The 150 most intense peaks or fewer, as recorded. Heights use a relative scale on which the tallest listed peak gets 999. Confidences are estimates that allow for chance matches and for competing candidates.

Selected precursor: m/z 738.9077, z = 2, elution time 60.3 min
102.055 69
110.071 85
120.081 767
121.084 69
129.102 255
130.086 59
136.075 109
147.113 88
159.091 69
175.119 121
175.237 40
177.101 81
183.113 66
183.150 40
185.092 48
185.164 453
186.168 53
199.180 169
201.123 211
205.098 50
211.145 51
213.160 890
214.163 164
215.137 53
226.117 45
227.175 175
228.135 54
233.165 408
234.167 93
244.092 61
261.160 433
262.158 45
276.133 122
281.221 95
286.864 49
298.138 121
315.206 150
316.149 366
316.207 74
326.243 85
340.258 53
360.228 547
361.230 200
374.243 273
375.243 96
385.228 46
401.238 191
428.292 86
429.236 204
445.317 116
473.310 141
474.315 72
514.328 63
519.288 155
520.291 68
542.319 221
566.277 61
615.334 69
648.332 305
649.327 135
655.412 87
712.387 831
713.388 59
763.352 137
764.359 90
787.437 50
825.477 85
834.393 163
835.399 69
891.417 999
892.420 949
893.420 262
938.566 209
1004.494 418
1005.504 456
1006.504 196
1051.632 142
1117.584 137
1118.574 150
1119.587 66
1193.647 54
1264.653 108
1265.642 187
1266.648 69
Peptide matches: {"VLFLLGADEGSISR": 0.99}
Modifications: none
Error: +1.7 ppm
Bond coverage: 9 of 13
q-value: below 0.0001
Measured neutral mass: 1475.801 Da
Order not shown by the fragments: V1-L2, G10-S13
Peak assignments:
102.055,immonium E
120.081,immonium F
121.084,immonium F 13C
175.119,y1
183.113,internal SI-H2O
185.164,a2
186.168,a2 13C
199.180,internal LL-CO
201.123,internal SI
213.160,b2
214.163,b2 13C
227.175,internal LL
233.165,internal LF-CO
234.167,internal LF-CO 13C
244.092,internal GAD
261.160,internal LF
360.228,b3
361.230,b3 13C
374.243,internal LFL
375.243,internal LFL 13C
445.317,a4
473.310,b4
474.315,b4 13C
519.288,y5
520.291,y5 13C
648.332,y6
763.352,y7
764.359,y7 13C
834.393,y8
835.399,y8 13C
891.417,y9
892.420,y9 13C
893.420,y9 13C2
1004.494,y10
1005.504,y10 13C
1006.504,y10 13C2
1117.584,y11
1264.653,y12

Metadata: The sample was sourced from Diaphorina citri. The protein sample was treated with trypsin for digestion. The instrument in this experiment was Q Exactive.